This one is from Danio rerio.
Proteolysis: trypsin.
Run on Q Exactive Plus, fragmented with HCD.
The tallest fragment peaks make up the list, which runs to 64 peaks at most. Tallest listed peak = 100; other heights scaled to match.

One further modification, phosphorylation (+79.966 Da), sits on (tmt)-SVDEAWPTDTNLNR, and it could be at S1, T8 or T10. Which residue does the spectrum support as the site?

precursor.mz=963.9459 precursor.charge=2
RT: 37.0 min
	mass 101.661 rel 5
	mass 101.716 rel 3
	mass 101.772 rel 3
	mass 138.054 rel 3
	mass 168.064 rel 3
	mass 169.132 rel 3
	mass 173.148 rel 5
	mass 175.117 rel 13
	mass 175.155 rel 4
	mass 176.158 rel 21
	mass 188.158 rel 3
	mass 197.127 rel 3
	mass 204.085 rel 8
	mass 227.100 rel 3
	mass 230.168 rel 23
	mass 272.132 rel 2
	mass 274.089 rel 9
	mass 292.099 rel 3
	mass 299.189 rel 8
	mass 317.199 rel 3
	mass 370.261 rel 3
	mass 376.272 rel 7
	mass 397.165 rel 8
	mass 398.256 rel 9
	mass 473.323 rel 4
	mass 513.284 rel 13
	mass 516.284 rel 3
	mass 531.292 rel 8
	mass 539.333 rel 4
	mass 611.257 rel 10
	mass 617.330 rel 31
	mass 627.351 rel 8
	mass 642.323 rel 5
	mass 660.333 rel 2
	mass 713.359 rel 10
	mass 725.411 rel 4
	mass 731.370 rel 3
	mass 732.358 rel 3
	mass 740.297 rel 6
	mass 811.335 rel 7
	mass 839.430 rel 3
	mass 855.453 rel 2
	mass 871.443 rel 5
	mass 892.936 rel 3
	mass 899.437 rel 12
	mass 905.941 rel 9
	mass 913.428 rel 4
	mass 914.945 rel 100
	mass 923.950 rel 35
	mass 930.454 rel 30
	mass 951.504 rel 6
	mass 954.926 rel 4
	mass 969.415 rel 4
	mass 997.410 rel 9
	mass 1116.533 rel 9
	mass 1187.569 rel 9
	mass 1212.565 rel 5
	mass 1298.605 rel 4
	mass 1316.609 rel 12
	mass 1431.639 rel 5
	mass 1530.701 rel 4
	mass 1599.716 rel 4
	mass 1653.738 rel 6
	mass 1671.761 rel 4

Answer: S1 ((tmt)-S(ph)VDEAWPTDTNLNR). ion(s): b3 at 611.257, y8 at 930.454 and y11 at 1316.609 | fits: S1 | does not fit: T8. The site that agrees with y5 at 617.330, y8 at 930.454 and y11 at 1316.609 is S1 and not T10.

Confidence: secure
Fragment matches: 175.117 = y1, 230.168 = tag ion, 272.132 = y2-NH3, 397.165 = b1, 398.256 = b2-H3PO4, 513.284 = b3-H3PO4, 516.284 = y4, 611.257 = b3, 617.330 = y5, 642.323 = b4-H3PO4, 713.359 = b5-H3PO4, 732.358 = y6, 740.297 = b4, 811.335 = b5, 899.437 = b6-H3PO4, 913.428 = y8-NH3, 914.945 = parent-H3PO4 2+, 930.454 = y8, 954.926 = parent-H2O 2+, 969.415 = a6, 997.410 = b6, 1116.533 = y9, 1187.569 = y10, 1212.565 = b9-H3PO4, 1298.605 = y11-H2O, 1316.609 = y11, 1431.639 = y12, 1530.701 = y13